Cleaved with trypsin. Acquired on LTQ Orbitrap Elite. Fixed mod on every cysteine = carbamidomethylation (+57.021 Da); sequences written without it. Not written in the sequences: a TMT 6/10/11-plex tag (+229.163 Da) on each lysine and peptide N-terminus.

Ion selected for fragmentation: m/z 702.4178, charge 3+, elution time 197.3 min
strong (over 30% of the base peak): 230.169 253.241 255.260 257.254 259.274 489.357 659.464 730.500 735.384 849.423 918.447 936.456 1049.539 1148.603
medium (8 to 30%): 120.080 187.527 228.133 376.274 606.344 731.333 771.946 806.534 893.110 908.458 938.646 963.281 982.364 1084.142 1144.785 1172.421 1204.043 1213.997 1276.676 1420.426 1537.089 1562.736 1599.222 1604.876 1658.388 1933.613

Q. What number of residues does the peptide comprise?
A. The peptide has 15 residues.

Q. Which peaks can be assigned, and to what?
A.
y1+ 376.274
y2+ 489.357
y4+ 659.464
y5+ 730.500
b3+ 606.344
b4+ 735.384
b5+ 849.423
b6+ 936.456
b7+ 1049.539
b8+ 1148.603
b9+ 1276.676
b6-H2O+ 918.447
a6+ 908.458
int VQ 228.133
Imm-F 120.080
cleaved tag 230.169

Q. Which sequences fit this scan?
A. QTFENSLVQVAGILK
Reliability: high, 99%

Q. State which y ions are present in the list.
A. y1, y2, y4 and y5.